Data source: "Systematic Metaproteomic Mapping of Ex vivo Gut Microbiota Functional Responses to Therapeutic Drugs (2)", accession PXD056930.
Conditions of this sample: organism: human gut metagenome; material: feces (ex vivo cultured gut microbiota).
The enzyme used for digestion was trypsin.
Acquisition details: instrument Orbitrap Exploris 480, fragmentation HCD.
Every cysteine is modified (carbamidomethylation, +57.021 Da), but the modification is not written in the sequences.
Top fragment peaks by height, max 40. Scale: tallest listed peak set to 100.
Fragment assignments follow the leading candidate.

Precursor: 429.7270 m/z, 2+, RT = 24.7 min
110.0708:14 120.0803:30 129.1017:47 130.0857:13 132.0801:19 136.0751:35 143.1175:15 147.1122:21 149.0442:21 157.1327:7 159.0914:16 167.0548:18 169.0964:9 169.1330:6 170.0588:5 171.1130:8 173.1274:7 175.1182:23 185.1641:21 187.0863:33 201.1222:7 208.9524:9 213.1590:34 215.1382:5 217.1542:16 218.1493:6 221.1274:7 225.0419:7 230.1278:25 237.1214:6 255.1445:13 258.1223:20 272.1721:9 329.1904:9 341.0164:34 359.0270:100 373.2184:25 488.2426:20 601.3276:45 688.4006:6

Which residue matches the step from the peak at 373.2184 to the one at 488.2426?
Gap: 115.0242 | Match: aspartate (D) | Residue mass: 115.0269

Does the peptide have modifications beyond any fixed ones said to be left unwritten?
No modifications to list.

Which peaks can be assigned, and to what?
{"175.1182": "y1", "272.1721": "y2", "373.2184": "y3", "488.2426": "y4", "601.3276": "y5", "258.1223": "b2", "255.1445": "y2-17", "230.1278": "a2", "159.0914": "imm(W)"}

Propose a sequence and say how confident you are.
AWIDTPR (confidence 0.99)

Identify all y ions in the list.
y1, y2, y3, y4 and y5.

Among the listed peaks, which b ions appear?
b2.